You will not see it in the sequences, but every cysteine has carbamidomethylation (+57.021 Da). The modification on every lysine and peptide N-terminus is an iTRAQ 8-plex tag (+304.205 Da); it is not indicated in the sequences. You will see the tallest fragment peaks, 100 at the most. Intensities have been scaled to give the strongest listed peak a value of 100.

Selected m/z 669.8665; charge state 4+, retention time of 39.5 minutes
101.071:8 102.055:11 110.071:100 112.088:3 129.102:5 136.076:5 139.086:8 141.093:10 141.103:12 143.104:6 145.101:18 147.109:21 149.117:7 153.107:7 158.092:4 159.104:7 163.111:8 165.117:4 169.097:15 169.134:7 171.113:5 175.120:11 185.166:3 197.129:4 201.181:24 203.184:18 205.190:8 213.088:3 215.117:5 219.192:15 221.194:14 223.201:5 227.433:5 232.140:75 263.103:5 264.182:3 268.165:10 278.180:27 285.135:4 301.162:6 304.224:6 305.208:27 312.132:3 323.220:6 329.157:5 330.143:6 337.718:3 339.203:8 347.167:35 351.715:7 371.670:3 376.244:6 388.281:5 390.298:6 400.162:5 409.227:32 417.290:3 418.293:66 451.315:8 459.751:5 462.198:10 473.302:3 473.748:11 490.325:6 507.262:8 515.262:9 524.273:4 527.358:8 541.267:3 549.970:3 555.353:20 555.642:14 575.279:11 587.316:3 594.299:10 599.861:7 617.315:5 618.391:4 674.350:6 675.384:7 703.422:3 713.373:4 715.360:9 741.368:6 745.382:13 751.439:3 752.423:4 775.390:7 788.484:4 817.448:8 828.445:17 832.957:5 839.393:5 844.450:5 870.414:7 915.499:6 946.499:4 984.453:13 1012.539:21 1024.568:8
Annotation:
- y1 +R, 175.120
- y2 +G, 232.140
- y3 +N[+0.9840], 347.167
- y4 +D, 462.198
- y5 +I, 575.279
- y6 +V, 674.350
- y7 +A, 745.382
- y8 +V, 844.450
- y9 +A, 915.499
- y10 +P, 1012.539
- y12 2+ +GK, 751.439
- b1 +L, 418.293
- b2 +H, 555.353
- b2 2+, 278.180
- b3 2+ +F, 351.715
- b4 +D, 817.448
- b4 2+, 409.227
- b5 +E, 946.499
- b5 2+, 473.748
- b6 2+ +T, 524.273
- b9 2+ +QGK, 832.957
- b9 3+, 555.642
- y1-NH3, 158.092
- y2-NH3, 215.117
- y3-H2O, 329.157
- y3-NH3, 330.143
- b6-H2O 2+, 515.262
- a1, 390.298
- a2, 527.358
- int(PA-CO), 141.103
- int(PA), 169.097
- int(AV), 171.113
- int(FD), 263.103
- int(PAV), 268.165
- int(HF), 285.135
- int(PAVA), 339.203
- int(HFD), 400.162
- int(GK), 490.325
- int(QGK), 618.391
- immonium Q, 101.071
- immonium E, 102.055
- immonium H, 110.071
- immonium R-NH3, 112.088
Peptide: LHFDETQGKPAVAVIDN[+0.9840]GR, very high
Mass error: -4.6 ppm
Matched intensity: 60%
Order taken from the database: G8-K9

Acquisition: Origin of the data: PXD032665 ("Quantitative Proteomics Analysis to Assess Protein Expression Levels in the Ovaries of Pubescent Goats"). Taxonomy: Capra hircus. Proteolysis was carried out with trypsin. MS used: Q Exactive HF.